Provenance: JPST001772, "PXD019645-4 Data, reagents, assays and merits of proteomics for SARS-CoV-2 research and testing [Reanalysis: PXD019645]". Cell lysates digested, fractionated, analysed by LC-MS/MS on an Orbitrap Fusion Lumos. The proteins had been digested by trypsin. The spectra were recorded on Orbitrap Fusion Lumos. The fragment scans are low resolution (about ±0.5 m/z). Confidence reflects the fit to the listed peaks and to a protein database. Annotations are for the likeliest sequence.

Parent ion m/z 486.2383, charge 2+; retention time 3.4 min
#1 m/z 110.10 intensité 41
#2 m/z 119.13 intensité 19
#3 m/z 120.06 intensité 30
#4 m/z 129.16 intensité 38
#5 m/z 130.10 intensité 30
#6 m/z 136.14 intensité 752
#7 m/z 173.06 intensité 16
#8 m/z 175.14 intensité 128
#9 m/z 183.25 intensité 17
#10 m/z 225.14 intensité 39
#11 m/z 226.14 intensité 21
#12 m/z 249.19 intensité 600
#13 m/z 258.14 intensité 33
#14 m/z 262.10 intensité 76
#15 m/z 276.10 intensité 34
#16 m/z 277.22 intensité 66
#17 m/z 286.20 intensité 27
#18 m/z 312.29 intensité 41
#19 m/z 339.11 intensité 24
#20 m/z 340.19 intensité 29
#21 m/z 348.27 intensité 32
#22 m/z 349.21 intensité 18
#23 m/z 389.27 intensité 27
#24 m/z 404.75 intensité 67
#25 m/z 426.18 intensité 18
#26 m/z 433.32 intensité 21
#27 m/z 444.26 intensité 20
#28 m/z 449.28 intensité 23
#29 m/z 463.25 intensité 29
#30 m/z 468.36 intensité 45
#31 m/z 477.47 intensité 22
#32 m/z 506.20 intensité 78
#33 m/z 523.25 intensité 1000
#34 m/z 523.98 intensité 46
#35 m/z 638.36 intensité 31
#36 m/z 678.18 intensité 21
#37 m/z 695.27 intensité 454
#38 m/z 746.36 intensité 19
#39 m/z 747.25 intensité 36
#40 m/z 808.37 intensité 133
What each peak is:
110.10: immonium H
175.14: y1
249.19: a2
277.22: b2
312.29: y2
348.27: y6 2+
404.75: y7 2+
426.18: y3
449.28: b4
506.20: y4-NH3
523.25: y4
638.36: y5
695.27: y6
808.37: y7
Ranked matches: {"YLGDPNHR": "99%"}
PTMs: none
Explained intensity: 65%
Backbone bonds with an ion: 7 of 7
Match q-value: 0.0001
Observed mass: 970.462 Da
Order not fixed by the main ion series: none